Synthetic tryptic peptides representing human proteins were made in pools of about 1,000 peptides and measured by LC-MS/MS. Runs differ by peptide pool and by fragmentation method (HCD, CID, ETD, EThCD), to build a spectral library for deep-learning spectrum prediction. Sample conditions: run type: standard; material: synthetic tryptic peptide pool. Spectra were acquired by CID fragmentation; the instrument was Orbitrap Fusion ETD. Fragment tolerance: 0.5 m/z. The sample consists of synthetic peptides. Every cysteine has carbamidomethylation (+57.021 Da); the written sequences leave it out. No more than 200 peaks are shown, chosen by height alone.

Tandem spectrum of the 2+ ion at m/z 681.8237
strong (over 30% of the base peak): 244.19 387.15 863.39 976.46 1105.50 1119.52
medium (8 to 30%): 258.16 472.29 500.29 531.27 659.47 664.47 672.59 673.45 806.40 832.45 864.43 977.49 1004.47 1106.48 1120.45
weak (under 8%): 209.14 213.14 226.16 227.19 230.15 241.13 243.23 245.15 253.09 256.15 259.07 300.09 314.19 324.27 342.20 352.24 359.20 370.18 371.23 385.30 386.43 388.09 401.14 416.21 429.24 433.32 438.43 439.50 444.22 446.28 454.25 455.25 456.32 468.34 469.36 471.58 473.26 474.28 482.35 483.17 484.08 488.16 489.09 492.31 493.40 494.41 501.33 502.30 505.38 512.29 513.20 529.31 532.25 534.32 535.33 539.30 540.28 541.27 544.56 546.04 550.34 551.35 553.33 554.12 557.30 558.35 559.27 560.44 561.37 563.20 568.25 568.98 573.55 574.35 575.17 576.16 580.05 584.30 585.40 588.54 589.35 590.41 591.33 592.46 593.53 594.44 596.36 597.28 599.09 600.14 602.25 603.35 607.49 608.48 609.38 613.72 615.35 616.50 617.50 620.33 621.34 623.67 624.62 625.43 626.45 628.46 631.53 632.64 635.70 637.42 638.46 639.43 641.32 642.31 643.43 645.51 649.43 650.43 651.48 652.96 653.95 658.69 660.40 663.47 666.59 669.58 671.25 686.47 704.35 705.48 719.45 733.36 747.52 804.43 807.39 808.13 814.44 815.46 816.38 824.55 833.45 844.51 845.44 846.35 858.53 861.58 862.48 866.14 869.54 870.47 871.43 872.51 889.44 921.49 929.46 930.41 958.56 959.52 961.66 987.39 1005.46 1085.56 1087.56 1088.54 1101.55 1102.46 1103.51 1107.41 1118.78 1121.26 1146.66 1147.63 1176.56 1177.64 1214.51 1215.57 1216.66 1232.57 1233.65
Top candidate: WAEIGFQGDDPK 0.99
PTMs: none
Chemical formula: C62H87N15O20
Explained intensity: 72%
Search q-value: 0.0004
Neutral mass: 1361.633 Da
Cleavage: one end was not made by the enzyme
Annotation: 226.16 -> y2-H2O, 230.15 -> a2, 241.13 -> b2-NH3, 244.19 -> y2, 258.16 -> b2, 370.18 -> b3-NH3, 371.23 -> b3-NH3 M+1, 387.15 -> b3, 388.09 -> b3 M+1, 472.29 -> a4, 474.28 -> y4, 500.29 -> b4, 501.33 -> b4 M+1, 529.31 -> a5, 531.27 -> y5, 532.25 -> y5 M+1, 540.28 -> b5-NH3, 541.27 -> b5-NH3 M+1, 553.33 -> y10(2+), 557.30 -> b5, 558.35 -> b5 M+1, 659.47 -> y6, 660.40 -> y6 M+1, 672.59 -> prec-H2O(2+), 704.35 -> b6, 705.48 -> b6 M+1, 806.40 -> y7, 807.39 -> y7 M+1, 832.45 -> b7, 833.45 -> b7 M+1, 863.39 -> y8, 864.43 -> y8 M+1, 976.46 -> y9, 977.49 -> y9 M+1, 1004.47 -> b9, 1005.46 -> b9 M+1, 1087.56 -> y10-H2O, 1088.54 -> y10-H2O M+1, 1101.55 -> b10-H2O, 1102.46 -> b10-NH3, 1103.51 -> b10-NH3 M+1, 1105.50 -> y10, 1106.48 -> y10 M+1, 1119.52 -> b10, 1120.45 -> b10 M+1, 1176.56 -> y11, 1177.64 -> y11 M+1